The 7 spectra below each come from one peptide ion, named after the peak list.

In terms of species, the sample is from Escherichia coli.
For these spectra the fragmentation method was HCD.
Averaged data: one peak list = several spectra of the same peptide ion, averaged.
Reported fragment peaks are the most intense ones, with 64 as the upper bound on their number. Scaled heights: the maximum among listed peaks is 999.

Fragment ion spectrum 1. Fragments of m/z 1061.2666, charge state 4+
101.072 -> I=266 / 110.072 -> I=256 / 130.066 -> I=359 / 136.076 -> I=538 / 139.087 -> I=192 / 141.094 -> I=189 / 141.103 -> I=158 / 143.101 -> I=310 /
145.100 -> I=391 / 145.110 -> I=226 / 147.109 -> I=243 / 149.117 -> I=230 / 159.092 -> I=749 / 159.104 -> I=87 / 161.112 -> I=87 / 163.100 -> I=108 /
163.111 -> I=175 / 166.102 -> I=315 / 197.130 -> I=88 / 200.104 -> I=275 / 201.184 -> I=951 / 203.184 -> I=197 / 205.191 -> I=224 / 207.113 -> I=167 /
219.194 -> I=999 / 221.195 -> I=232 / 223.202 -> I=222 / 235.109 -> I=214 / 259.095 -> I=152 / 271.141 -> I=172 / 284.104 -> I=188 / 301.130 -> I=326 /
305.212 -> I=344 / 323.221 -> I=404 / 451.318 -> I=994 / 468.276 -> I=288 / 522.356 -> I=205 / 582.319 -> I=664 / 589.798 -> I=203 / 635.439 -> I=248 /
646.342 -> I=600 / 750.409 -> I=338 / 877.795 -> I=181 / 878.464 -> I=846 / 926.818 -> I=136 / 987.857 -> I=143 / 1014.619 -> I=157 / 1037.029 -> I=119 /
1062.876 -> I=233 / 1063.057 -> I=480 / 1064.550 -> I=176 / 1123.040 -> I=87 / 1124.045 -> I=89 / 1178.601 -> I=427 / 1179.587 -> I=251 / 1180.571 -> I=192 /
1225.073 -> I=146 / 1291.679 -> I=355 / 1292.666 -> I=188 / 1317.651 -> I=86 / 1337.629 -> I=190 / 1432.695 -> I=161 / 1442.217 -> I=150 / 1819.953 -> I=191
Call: [iTRAQ8plex]-YNPAQWNIYAAQASDGDNWADDSPLC[Carbamidomethyl]HEILAK[iTRAQ8plex] (90%)
Chemical formula: C174[13C]14H277N49[15N]2O59S
Bonds covered: 14 of 31
Order taken from the database: P3-A4, Y9-S14, G16-D17, N18-C26, H27-I29
Fragment ions:
451.318,y_1+
522.356,y_2+
635.439,y_3+
1014.619,y_6+
1037.029,y_15++
1123.040,y_17++
1180.571,y_18++
468.276,b_1+
582.319,b_2+
750.409,b_4+
878.464,b_5+
1064.550,b_6+
1178.601,b_7+
1291.679,b_8+
271.141,internal AAQ
101.072,imm Q
110.072,imm H
136.076,imm Y
159.092,imm W
305.212,cleaved tag
1179.587,b_7+ 13C
1292.666,b_8+ 13C

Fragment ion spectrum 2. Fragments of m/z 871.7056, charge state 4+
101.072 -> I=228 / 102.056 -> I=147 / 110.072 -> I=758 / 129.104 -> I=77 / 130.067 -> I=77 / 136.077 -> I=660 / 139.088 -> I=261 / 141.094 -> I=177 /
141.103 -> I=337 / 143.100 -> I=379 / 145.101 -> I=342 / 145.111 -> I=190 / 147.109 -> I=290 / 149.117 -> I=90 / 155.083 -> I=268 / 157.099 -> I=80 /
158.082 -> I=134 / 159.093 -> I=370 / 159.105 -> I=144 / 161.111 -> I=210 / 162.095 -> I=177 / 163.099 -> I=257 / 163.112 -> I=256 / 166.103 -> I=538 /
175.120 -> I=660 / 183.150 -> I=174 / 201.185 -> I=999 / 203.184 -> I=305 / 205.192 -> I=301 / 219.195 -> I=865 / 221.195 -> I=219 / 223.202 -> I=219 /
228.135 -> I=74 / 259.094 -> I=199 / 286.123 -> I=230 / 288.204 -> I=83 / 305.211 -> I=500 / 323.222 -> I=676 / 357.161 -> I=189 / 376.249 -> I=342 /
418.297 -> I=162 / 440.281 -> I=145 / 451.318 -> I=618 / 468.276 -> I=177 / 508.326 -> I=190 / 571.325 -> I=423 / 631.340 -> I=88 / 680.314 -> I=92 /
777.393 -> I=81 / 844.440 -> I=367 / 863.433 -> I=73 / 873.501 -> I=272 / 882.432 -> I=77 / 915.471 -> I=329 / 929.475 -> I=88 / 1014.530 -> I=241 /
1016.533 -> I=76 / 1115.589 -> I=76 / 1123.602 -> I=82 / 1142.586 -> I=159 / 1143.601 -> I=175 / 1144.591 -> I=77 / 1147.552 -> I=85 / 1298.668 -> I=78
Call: [iTRAQ8plex]-YYSTAEQYK[iTRAQ8plex]N[Deamidated]GISQVGAVASWPIADR (90%)
Chemical formula: C143[13C]14H239N39[15N]2O48
Bonds covered: 10 of 25
Order taken from the database: S3-Q7, Y8-N10, G11-V15, G16-A17, S20-W21, P22-D25
Fragment ions:
175.120,y_1+
571.325,y_5+
844.440,y_7+
915.471,y_8+
1014.530,y_9+
1142.586,y_11+
468.276,b_1+
631.340,b_2+
1147.552,b_7+
929.475,b_10++
863.433,b_9-NH3++
440.281,a_1+
228.135,internal VGA
101.072,imm Q
102.056,imm E
136.077,imm Y
159.093,imm W
305.211,cleaved tag
1143.601,y_11+ 13C
1144.591,y_11+ 13C2

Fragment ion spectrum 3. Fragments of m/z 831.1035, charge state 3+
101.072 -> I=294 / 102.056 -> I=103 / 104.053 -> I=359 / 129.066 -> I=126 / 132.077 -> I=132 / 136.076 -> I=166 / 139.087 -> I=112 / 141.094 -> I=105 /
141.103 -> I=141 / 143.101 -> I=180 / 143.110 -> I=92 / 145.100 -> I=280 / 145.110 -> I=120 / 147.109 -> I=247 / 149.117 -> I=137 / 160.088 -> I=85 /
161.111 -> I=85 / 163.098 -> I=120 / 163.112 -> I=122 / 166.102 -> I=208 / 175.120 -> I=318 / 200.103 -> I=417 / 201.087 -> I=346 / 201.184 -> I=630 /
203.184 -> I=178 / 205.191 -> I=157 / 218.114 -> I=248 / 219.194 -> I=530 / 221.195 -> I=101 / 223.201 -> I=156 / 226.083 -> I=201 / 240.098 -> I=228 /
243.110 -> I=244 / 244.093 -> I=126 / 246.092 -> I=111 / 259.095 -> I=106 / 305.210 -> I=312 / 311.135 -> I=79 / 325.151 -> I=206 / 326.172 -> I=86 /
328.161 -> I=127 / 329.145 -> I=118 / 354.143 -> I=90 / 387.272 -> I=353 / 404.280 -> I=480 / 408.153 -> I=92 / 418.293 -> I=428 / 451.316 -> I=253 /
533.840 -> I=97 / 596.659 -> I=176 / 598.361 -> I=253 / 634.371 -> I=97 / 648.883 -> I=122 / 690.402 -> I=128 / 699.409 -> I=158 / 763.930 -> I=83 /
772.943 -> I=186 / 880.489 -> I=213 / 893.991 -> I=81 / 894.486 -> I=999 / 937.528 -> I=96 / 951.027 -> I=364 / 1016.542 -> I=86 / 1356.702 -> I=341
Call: [iTRAQ8plex]-VTEK[iTRAQ8plex]ETTFNELMNQQA (99%)
Chemical formula: C93[13C]14H175N27[15N]2O36S
Bonds covered: 11 of 15
Order taken from the database: T2-E3, N9-E10, N13-Q14, Q15-A16
Fragment ions:
218.114,y_2+
404.280,b_1+
634.371,b_3+
533.840,b_4++
598.361,b_5++
648.883,b_6++
699.409,b_7++
772.943,b_8++
894.486,b_10++
951.027,b_11++
1016.542,b_12++
200.103,y_2-H2O+
201.087,y_2-NH3+
328.161,y_3-H2O+
329.145,y_3-NH3+
690.402,b_7-H2O++
763.930,b_8-H2O++
101.072,imm Q
102.056,imm E
104.053,imm M
305.210,cleaved tag

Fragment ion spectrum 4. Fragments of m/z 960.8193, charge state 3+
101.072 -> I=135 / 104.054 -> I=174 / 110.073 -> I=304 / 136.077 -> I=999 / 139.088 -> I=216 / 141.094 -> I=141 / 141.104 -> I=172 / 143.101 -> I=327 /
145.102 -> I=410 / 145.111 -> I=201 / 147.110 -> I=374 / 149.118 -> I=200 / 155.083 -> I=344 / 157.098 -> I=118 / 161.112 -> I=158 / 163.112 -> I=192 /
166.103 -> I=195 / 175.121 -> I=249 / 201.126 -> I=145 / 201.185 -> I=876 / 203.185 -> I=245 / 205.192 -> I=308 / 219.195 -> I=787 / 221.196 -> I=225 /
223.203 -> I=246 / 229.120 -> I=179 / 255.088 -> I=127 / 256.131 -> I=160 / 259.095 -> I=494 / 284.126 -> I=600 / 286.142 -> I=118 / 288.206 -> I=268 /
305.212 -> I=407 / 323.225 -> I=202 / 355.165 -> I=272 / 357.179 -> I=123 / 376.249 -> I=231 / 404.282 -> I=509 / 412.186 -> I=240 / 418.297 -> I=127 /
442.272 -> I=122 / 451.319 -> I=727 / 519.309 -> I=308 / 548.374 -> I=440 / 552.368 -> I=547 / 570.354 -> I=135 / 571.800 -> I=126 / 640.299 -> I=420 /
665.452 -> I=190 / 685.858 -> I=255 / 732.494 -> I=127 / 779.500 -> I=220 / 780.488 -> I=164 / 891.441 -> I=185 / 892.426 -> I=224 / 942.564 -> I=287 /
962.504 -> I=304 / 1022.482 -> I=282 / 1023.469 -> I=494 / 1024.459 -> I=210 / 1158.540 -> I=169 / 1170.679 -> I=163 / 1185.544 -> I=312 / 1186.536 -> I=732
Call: [iTRAQ8plex]-VN[Deamidated]EDEMYPGEAGIDIYNLTK[iTRAQ8plex] (99%)
Chemical formula: C113[13C]14H198N28[15N]2O43S
Bonds covered: 11 of 19
Order taken from the database: E3-E5, P8-I13, D14-I15
Fragment ions:
451.319,y_1+
552.368,y_2+
665.452,y_3+
779.500,y_4+
942.564,y_5+
1170.679,y_7+
404.282,b_1+
519.309,b_2+
892.426,b_5+
1023.469,b_6+
1186.536,b_7+
1158.540,a_7+
284.126,internal PGE
286.142,internal GID
355.165,internal PGEA
357.179,internal AGID
412.186,internal PGEAG
104.054,imm M
136.077,imm Y
305.212,cleaved tag
1024.459,b_6+ 13C

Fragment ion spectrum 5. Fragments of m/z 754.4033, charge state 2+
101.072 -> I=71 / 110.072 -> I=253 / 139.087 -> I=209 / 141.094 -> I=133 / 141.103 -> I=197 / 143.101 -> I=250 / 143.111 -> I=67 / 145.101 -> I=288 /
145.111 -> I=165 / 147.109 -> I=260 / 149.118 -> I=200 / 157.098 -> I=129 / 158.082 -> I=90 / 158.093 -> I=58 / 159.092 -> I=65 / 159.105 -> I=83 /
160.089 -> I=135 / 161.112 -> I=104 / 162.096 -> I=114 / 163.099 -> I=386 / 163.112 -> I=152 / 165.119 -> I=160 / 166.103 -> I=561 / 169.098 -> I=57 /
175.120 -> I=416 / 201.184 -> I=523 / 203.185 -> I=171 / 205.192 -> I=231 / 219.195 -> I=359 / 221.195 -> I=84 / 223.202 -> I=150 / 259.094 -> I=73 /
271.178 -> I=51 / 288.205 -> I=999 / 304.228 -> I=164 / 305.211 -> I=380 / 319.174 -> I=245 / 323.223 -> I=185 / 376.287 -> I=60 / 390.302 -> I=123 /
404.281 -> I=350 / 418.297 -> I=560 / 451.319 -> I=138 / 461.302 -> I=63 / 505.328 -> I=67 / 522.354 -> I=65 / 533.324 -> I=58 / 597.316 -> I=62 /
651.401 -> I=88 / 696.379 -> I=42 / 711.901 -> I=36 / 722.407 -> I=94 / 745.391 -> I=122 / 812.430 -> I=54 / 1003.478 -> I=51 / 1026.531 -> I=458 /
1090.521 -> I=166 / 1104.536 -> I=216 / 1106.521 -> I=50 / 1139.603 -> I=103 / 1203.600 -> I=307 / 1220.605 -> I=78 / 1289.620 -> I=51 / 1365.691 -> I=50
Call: [iTRAQ8plex]-VTC[Carbamidomethyl]FVGHDIR (99%)
Chemical formula: C59[13C]7H106N19[15N]O18S
Bonds covered: 6 of 9
Order taken from the database: C3-F4, G6-D8
Fragment ions:
175.120,y_1+
288.205,y_2+
597.316,y_5+
696.379,y_6+
1003.478,y_8+
1104.536,y_9+
404.281,b_1+
505.328,b_2+
812.430,b_4+
1220.605,b_8+
158.093,y_1-NH3+
271.178,y_2-NH3+
376.287,a_1+
745.391,precursor-H2O++
110.072,imm H
305.211,cleaved tag

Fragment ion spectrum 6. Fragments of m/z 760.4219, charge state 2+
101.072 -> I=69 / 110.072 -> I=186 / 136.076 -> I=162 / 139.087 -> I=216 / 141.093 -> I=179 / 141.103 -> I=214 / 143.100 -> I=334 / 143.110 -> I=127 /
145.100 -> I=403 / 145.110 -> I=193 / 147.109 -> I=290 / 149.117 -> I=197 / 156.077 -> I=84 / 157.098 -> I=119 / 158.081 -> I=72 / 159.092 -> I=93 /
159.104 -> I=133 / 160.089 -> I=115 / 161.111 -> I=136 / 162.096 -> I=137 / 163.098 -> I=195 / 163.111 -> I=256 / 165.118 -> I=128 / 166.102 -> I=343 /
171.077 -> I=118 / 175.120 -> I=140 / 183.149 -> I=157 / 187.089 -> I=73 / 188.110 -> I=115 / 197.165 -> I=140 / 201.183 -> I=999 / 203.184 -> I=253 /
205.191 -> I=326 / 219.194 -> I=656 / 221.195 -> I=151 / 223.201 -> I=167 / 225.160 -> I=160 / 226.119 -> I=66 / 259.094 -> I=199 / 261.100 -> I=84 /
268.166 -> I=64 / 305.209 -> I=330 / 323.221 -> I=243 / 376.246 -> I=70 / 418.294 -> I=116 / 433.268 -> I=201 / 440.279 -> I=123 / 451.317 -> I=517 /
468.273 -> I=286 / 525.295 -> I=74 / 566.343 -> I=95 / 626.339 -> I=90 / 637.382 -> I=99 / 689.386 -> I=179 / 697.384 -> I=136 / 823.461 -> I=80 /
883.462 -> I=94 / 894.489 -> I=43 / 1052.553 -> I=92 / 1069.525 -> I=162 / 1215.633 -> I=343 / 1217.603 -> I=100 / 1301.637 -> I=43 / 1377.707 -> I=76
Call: [iTRAQ8plex]-YGTAWADK[iTRAQ8plex] (99%)
Chemical formula: C56[13C]14H106N16[15N]2O19
Bonds covered: 7 of 7
Order taken from the database: none
Fragment ions:
451.317,y_1+
566.343,y_2+
637.382,y_3+
823.461,y_4+
894.489,y_5+
1052.553,y_7+
468.273,b_1+
525.295,b_2+
626.339,b_3+
697.384,b_4+
883.462,b_5+
1069.525,b_7+
440.279,a_1+
136.076,imm Y
159.092,imm W
305.209,cleaved tag

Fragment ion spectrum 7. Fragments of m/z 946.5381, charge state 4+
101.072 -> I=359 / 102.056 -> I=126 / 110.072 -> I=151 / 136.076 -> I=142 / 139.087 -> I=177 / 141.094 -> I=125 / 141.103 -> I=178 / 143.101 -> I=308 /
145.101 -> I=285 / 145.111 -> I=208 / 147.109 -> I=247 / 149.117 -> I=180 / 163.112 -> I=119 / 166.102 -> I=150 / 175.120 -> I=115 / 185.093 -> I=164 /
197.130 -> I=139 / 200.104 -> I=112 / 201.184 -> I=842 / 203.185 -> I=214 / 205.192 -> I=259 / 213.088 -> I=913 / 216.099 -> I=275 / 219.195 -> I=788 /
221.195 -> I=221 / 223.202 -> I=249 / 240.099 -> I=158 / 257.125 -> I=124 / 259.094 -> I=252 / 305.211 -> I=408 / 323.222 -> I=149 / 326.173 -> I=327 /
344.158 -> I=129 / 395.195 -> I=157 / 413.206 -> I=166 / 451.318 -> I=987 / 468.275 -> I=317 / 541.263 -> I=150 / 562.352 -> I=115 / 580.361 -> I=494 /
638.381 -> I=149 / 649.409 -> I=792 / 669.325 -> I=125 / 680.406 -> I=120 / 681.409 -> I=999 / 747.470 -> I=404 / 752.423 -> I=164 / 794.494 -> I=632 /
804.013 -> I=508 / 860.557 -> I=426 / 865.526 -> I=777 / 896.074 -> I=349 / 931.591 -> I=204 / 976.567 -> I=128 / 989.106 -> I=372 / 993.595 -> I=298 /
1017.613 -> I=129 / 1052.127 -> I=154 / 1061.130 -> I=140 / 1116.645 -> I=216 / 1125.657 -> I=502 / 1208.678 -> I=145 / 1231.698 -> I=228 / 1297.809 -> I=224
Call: [iTRAQ8plex]-YGLNIK[iTRAQ8plex]PVILAADGSEPDLSQQALTEK[iTRAQ8plex] (99%)
Chemical formula: C148[13C]21H280N41[15N]3O52
Bonds covered: 20 of 26
Order taken from the database: G2-L3, I5-K6, P7-V8, P17-D18, S20-Q21, Q22-A23
Fragment ions:
451.318,y_1+
580.361,y_2+
681.409,y_3+
794.494,y_4+
993.595,y_6+
1208.678,y_8+
468.275,b_1+
638.381,b_3+
752.423,b_4+
1297.809,b_6+
649.409,b_6++
747.470,b_8++
804.013,b_9++
860.557,b_10++
896.074,b_11++
931.591,b_12++
989.106,b_13++
1017.613,b_14++
1061.130,b_15++
1125.657,b_16++
1231.698,b_18++
562.352,y_2-H2O+
976.567,y_6-NH3+
1052.127,b_15-H2O++
1116.645,b_16-H2O++
185.093,internal PD-CO
197.130,internal PV
200.104,internal QA
213.088,internal PD
216.099,internal SQ
257.125,internal QQ
326.173,internal PDL
344.158,internal SQQ
413.206,internal PDLS
541.263,internal PDLSQ
669.325,internal PDLSQQ
101.072,imm Q
102.056,imm E
136.076,imm Y
305.211,cleaved tag